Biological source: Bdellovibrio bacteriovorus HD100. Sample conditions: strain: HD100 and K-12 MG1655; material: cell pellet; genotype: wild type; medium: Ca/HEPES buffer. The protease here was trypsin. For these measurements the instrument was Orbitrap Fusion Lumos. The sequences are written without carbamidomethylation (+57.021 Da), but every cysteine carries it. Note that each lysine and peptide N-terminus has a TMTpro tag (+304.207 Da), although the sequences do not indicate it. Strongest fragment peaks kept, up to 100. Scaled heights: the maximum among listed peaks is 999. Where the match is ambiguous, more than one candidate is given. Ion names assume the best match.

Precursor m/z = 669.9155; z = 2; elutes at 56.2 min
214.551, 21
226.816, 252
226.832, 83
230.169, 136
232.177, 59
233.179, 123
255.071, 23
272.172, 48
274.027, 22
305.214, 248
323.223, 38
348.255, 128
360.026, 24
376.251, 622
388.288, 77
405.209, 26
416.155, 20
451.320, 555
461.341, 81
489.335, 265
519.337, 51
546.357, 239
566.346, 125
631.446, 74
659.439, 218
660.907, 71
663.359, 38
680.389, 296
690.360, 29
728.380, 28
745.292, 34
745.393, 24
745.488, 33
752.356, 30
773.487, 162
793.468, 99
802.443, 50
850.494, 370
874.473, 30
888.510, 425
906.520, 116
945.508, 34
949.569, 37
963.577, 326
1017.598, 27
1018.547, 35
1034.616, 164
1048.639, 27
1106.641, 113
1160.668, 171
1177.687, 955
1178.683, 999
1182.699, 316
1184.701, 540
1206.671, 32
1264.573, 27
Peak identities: y1 +K at 451.320; y2 +D at 566.346; y3 +N at 680.389; y4 +L at 793.468; y5 +G at 850.494; y6 +L at 963.577; b1 +A at 376.251; b2 +L at 489.335; b3 +G at 546.357; b4 +L at 659.439; b5 +N at 773.487; b6 +D at 888.510; y3-NH3 at 663.359; a1 at 348.255; a2 at 461.341; a4 at 631.446; a5 at 745.488; precursor-H2O²⁺ at 660.907; tag ion at 305.214
Peptide matches: {"ALGLNDK": "99%"}
Modified residues: only the fixed ones; Calculated monoisotopic mass: 1337.8164 Da; Error: +0.0 ppm; Intensity explained: 48%; Cleavages seen: 6 of 6; Protein: Uncharacterized protein (Bd0075, Q6MRK3); Location: 775-781; Taxon: Bdellovibrio bacteriovorus; Observed mass: 1337.816 Da; Residues the ladder does not order: none